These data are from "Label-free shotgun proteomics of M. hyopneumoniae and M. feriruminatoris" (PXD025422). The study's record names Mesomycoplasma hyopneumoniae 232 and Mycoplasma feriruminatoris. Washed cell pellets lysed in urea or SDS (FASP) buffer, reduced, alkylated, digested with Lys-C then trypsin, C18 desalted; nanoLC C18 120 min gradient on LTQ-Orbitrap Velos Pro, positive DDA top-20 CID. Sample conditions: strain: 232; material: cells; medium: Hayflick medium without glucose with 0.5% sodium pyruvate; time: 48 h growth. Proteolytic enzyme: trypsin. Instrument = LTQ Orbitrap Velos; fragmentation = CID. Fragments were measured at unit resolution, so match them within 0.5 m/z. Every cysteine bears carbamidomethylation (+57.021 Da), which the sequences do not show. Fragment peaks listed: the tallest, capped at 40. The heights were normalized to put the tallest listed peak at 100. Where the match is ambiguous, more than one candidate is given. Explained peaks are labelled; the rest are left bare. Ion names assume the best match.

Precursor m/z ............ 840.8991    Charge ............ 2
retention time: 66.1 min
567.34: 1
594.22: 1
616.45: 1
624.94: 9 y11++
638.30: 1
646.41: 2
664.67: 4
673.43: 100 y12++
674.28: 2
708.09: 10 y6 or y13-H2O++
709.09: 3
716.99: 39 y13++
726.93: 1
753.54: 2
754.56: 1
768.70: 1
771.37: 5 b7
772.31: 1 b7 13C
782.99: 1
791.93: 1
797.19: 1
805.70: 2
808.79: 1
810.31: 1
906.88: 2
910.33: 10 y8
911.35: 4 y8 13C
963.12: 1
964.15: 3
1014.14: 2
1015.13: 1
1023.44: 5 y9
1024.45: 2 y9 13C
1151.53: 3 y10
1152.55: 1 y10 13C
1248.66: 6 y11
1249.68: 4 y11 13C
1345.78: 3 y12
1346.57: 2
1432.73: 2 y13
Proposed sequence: TFSPPQISDNGNFEK
P(correct): 99%
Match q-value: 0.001; Species: Mesomycoplasma hyopneumoniae